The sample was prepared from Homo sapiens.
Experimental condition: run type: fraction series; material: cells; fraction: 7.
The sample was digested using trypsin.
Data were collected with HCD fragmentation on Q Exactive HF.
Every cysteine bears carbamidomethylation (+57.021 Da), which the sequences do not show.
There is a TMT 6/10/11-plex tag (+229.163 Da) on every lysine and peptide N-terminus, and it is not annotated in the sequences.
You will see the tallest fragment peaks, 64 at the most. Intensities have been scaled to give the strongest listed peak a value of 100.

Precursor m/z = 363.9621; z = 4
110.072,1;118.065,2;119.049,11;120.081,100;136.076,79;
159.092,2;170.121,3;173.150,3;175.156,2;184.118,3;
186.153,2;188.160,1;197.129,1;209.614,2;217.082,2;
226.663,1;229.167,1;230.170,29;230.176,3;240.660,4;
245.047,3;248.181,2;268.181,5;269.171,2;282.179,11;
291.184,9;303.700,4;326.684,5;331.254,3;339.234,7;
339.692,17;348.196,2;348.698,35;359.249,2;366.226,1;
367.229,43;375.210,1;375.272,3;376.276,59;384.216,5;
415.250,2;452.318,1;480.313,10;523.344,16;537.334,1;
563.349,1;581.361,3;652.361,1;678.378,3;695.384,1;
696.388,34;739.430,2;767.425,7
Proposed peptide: HLTDAYFK - 0.99
Modifications: only the fixed ones | Precursor error: +1.0 ppm | Backbone bonds with an ion: 7 of 7 | Taxon: Homo sapiens
Fragment assignments:
110.072,1 immonium H;118.065,2 ?;119.049,11 ?;120.081,100 immonium F;136.076,79 immonium Y;
159.092,2 ?;170.121,3 ?;173.150,3 ?;175.156,2 ?;184.118,3 b_1²⁺;
186.153,2 ?;188.160,1 ?;197.129,1 ?;209.614,2 ?;217.082,2 internal TD;
226.663,1 ?;229.167,1 ?;230.170,29 whole tag;230.176,3 ?;240.660,4 b_2²⁺;
245.047,3 ?;248.181,2 ?;268.181,5 ?;269.171,2 ?;282.179,11 b_3-H2O²⁺;
291.184,9 b_3²⁺;303.700,4 ?;326.684,5 ?;331.254,3 ?;339.234,7 a_1;
339.692,17 b_4-H2O²⁺;348.196,2 ?;348.698,35 b_4²⁺;359.249,2 y_1-NH3;366.226,1 ?;
367.229,43 b_1;375.210,1 b_5-H2O²⁺;375.272,3 ?;376.276,59 y_1;384.216,5 b_5²⁺;
415.250,2 ?;452.318,1 a_2;480.313,10 b_2;523.344,16 y_2;537.334,1 ?;
563.349,1 b_3-H2O;581.361,3 b_3;652.361,1 ?;678.378,3 b_4-H2O;695.384,1 ?;
696.388,34 b_4;739.430,2 y_4-H2O;767.425,7 b_5